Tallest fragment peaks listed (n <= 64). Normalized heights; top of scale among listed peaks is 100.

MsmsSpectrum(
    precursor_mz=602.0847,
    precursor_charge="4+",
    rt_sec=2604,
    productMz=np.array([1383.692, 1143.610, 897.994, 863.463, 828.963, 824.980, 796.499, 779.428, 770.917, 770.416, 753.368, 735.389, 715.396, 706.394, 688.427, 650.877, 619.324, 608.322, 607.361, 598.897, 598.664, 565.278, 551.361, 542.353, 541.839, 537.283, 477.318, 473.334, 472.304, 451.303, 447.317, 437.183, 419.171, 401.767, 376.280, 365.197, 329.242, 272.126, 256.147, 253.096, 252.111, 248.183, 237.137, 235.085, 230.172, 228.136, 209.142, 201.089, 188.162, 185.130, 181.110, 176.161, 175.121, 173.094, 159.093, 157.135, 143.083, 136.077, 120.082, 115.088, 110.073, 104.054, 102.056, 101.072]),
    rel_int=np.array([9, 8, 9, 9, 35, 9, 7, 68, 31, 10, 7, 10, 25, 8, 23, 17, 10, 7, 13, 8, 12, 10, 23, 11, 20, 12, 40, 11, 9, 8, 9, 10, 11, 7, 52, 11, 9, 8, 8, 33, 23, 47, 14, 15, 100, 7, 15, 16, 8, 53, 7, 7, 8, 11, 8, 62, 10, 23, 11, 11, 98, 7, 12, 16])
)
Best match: LAAELNHVQESMEGYK(+229.16)K(+229.16)
Chance of being right: 0.99
Runners-up: none close
Elemental formula: C100[13C]8H175N25[15N]2O32S | Mass error: +11.2 ppm | Explained intensity: 67% | Bond coverage: 10 of 16 | From protein: Keratin, type II cuticular 87 (Krt87, Q6IMF0) | Precursor neutral mass: 2404.310 Da | Order not fixed by the main ion series: L1-A2, A3-N6, G14-K16
Ions assigned:
- 101.072: immonium Q
- 102.056: immonium E
- 104.054: immonium M
- 110.073: immonium H
- 115.088: AA-CO internal
- 136.077: immonium Y
- 143.083: AA internal
- 157.135: a2
- 173.094: AE-CO internal
- 185.130: b2
- 201.089: AE internal
- 209.142: HV-CO internal
- 228.136: LN internal
- 230.172: whole tag
- 237.137: HV internal
- 252.111: NH internal
- 272.126: AAE internal
- 365.197: LNH internal
- 376.280: y1
- 477.318: y4++
- 541.839: y5++
- 598.664: y11+++
- 607.361: y6++
- 650.877: y7++
- 706.394: y8-H2O++
- 715.396: y8++
- 770.416: y9-H2O++
- 770.917: y9-NH3++
- 779.428: y9++
- 828.963: y10++

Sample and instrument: Recorded for this sample: organism: Mus musculus; material: skin; treatment: vehicle (propylene glycol, ethanol, water); time: 1 week; fraction: 4. Proteolysis: trypsin. Spectra were recorded on Q Exactive using HCD fragmentation.